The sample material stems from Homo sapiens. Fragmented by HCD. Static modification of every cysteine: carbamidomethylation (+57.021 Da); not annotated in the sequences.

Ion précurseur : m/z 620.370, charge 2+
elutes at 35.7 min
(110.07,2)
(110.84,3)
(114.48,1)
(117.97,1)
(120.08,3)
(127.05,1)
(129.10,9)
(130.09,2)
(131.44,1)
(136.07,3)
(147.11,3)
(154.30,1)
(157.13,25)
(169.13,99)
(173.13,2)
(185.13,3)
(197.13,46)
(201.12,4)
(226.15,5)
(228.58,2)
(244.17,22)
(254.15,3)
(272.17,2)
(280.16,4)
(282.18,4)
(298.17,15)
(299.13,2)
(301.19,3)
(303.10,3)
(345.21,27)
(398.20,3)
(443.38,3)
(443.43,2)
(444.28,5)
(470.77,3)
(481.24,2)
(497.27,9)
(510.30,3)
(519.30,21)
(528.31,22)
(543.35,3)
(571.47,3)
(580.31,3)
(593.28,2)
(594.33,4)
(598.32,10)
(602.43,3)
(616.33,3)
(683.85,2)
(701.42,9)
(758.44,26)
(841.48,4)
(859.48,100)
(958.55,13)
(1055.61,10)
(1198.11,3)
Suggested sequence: ALPVTGGTVVTPK - high, 90%
Modifications: none | Formula: C56H98N14O17 | Calculated monoisotopic mass: 1238.7234 Da | Bonds covered: 10 of 12 | Taxon: Homo sapiens | Neutral mass: 1238.725 Da | Residues the ladder does not order: A1-L2, G7-T8
Peak annotations: 859.48 [y9], 169.13 [int PV-CO], 197.13 [int PV], 345.21 [y3], 758.44 [y8], 157.13 [a2], 244.17 [y2], 528.31 [y11^2+], 519.30 [y11-H2O^2+], 298.17 [int PVT], 958.55 [y10], 1055.61 [y11], 701.42 [y7], 129.10 [y1-H2O], 226.15 [y2-H2O], 444.28 [y4], 841.48 [y9-H2O], 201.12 [int VT], 280.16 [int PVT-H2O], 282.18 [b3], 185.13 [b2], 147.11 [y1], 470.77 [y10-H2O^2+], 543.35 [y5], 130.09 [y1-NH3], 173.13 [int VT-CO]